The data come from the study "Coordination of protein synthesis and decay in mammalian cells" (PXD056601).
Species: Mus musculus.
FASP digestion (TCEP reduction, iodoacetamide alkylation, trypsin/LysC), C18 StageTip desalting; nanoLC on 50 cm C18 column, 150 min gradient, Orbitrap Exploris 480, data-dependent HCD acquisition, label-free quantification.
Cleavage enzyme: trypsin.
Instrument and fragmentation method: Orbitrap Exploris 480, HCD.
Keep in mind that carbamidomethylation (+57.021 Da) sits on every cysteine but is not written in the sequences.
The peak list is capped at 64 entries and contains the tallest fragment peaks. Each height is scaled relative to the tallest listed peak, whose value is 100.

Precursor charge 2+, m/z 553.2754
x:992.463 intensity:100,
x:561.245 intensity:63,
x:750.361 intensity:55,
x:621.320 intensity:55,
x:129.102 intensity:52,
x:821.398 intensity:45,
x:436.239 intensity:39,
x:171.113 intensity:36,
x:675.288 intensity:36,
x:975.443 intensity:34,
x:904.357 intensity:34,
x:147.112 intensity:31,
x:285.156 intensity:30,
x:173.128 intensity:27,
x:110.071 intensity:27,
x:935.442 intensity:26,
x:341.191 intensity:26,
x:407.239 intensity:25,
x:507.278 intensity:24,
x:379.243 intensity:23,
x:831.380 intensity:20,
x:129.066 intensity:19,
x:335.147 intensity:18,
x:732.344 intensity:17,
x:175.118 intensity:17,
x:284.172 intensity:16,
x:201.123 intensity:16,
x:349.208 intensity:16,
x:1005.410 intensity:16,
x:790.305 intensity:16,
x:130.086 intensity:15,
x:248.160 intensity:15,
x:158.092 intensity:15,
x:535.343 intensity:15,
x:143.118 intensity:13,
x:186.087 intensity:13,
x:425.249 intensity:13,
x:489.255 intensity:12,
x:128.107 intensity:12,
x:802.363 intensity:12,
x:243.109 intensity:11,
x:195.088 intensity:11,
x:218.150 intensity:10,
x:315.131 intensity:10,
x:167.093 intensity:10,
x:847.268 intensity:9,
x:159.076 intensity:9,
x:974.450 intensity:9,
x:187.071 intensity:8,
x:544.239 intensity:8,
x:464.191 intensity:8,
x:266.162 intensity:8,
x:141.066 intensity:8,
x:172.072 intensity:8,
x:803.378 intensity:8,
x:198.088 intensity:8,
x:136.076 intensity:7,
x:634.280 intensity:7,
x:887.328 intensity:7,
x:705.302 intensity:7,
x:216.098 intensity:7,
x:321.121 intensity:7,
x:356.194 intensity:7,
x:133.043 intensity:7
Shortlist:
- IGNAENASTTK	99%
Chemical formula: C44H76N14O19
Calculated mass: 1104.5411 Da
Intensity explained: 54%
Bonds covered: 10 of 10
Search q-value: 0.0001
Precursor neutral mass: 1104.536 Da
Residues whose order the peaks leave open: none
Peak assignments:
147.112  y1
248.160  y2
349.208  y3
436.239  y4
507.278  y5
621.320  y6
750.361  y7
821.398  y8
935.442  y9
992.463  y10
171.113  b2
285.156  b3
356.194  b4
129.102  y1-H2O
130.086  y1-NH3
732.344  y7-H2O
974.450  y10-H2O
975.443  y10-NH3
143.118  a2
141.066  int. AS-H2O
158.092  int. NA-CO
159.076  int. AS
172.072  int. GN
186.087  int. NA
243.109  int. GNA
315.131  int. NAE
Likely interfering peptide: VTNDNPECR (2+, m/z 552.74): y1 175.118, b2 201.123, y2 335.147, y3 464.191, b5 544.239, y4 561.245, y5 675.288, y7 904.357, y8 1005.410